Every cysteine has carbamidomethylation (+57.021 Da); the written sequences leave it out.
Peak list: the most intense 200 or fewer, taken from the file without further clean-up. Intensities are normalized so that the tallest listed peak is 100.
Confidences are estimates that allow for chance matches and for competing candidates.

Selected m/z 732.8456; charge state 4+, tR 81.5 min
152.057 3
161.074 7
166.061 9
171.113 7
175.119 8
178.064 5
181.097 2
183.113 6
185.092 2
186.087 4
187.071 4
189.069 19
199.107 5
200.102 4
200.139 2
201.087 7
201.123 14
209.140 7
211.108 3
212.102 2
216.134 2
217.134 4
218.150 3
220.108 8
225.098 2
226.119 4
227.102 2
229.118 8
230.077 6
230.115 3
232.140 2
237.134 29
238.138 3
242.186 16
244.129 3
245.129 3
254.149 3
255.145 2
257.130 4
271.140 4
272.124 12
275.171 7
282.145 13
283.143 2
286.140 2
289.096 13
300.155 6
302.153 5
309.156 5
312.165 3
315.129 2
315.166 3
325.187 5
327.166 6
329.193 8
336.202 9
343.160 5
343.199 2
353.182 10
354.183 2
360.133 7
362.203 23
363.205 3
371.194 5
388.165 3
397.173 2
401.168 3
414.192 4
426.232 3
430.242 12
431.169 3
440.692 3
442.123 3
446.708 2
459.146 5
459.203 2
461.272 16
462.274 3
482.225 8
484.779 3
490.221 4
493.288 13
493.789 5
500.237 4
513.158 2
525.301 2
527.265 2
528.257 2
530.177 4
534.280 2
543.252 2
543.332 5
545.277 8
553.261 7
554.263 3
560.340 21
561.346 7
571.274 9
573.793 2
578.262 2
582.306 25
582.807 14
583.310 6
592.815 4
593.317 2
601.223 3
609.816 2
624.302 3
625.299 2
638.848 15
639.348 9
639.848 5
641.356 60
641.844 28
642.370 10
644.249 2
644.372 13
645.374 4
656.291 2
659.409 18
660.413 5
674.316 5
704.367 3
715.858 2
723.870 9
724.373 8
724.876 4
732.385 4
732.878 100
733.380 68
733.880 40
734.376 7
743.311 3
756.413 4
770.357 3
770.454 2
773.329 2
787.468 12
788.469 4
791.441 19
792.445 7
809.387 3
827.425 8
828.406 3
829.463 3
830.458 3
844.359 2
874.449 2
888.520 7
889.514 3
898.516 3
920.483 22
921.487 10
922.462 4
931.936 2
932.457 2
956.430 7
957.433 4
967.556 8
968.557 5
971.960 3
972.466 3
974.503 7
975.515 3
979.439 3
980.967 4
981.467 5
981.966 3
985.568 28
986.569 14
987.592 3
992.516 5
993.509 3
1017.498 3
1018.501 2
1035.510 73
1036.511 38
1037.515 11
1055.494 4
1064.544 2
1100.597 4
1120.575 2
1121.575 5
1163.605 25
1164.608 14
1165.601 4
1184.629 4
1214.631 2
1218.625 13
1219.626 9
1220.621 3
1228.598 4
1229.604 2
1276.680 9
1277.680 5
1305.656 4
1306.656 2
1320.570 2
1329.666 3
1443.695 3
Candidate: EVAAEAAQGEVCQAANDNDPTQVVVSGAK (0.99)
Molecular formula: C119H194N36O48S; Mass error: -1.2 ppm; Backbone bonds with an ion: 20 of 28; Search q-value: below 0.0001; Protein match: Malonyl CoA-acyl carrier protein transacylase (fabD, Q5LR55); Residues: 146-174
Fragment matches: y2+ at 218.150; y3+ at 275.171; y4+ at 362.203; y5+ at 461.272; y6+ at 560.340; y7+ at 659.409; y8+ at 787.468; y9+ at 888.520; y10+ at 985.568; y10++ at 493.288; y11+ at 1100.597; y12+ at 1214.631; y13+ at 1329.666; y14+ at 1443.695; b2+ at 229.118; b3+ at 300.155; b4+ at 371.194; b5+ at 500.237; b6+ at 571.274; b10+ at 956.430; b11+ at 1055.494; y2-H2O+ at 200.139; y10-H2O+ at 967.556; y10-NH3++ at 484.779; b2-H2O+ at 211.108; b3-H2O+ at 282.145; b4-H2O+ at 353.182; b5-H2O+ at 482.225; b6-H2O+ at 553.261; b7-H2O+ at 624.302; b9-H2O+ at 809.387; a2+ at 201.123; a4+ at 343.199; int. VSG-H2O at 226.119; int. VSG at 244.129; int. AAQ at 271.140; int. AAE at 272.124; int. GEV at 286.140; int. PTQ-H2O at 309.156; int. QGE at 315.129; int. VSGA at 315.166; int. PTQ at 327.166; int. AAEA at 343.160; int. CQA at 360.133; int. VCQ at 388.165; int. PTQV at 426.232; int. CQAA at 431.169; int. NDND at 459.146; int. VCQA at 459.203; int. PTQVV at 525.301; b4-H2O+ 13C at 354.183; y4+ 13C at 363.205; y5+ 13C at 462.274; y10++ 13C at 493.789; b6-H2O+ 13C at 554.263; y6+ 13C at 561.346; y7+ 13C at 660.413; y8+ 13C at 788.469; b10+ 13C at 957.433; y10-H2O+ 13C at 968.557; y10+ 13C at 986.569
Looks chimeric with: GMLKDEFTITGPR/2 at m/z 732.88, with y1+ at 175.119; b2+ at 189.069; b3+ at 302.153; y3+ at 329.193; y4+ at 430.242; b5+ at 545.277; y6+ at 644.372; b6+ at 674.316; y7+ at 791.441; y8+ at 920.483; y9+ at 1035.510; y10+ at 1163.605

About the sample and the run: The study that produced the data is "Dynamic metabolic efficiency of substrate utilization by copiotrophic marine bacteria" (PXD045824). The study covers Alteromonas macleodii and Ruegeria pomeroyi DSS-3. Recorded for this sample: strain: DSS-3; material: cells; medium: glucose + acetate. enzyme=trypsin. These spectra were measured on Orbitrap Fusion.